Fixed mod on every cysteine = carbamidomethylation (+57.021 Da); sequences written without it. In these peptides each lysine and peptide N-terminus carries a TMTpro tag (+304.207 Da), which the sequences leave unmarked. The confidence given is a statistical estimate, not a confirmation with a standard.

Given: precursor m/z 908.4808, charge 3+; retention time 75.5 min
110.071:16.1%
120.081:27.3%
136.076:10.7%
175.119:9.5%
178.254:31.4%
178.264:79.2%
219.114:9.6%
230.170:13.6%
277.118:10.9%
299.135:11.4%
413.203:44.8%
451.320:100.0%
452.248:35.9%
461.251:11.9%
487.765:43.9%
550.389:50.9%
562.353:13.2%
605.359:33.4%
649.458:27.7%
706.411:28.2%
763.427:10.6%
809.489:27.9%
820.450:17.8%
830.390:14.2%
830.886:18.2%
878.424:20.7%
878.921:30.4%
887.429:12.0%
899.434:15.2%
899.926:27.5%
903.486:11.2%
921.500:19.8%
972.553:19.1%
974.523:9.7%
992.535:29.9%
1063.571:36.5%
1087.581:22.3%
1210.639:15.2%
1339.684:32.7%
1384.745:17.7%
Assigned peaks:
y1 +K 451.320
y2 +V 550.389
y3 +V 649.458
y4 +C 809.489
y5 +Y 972.553
y6 +D 1087.581
y9 +PSL 1384.745
b3 +NSV 605.359
b4 +T 706.411
b5 +G 763.427
b6 +G 820.450
b7 +T 921.500
b8 +A 992.535
b9 +A 1063.571
b10 +F 1210.639
b11 +E 1339.684
b7-H2O 903.486
b8-H2O 974.523
AF internal 219.114
FE internal 277.118
PSLD internal 413.203
F immonium 120.081
Y immonium 136.076
Leading candidate: NSVTGGTAAFEPSLDYCVVK
Estimated confidence: firm
Modified residues: only the fixed ones; Theoretical neutral mass: 2722.4133 Da; Error: +2.7 ppm; Bond coverage: 15 of 19; Protein: Multifunctional protein CAD (Cad, B2RQC6); Taxon: Mus musculus; Measured neutral mass: 2722.421 Da; Residues whose order the peaks leave open: N1-V3, P12-L14

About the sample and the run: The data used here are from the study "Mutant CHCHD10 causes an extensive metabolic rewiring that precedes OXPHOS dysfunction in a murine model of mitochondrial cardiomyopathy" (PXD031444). This one is from Mus musculus. Sample details: material: heart. Digest: trypsin. Instrument and fragmentation method: Orbitrap Fusion Lumos, HCD.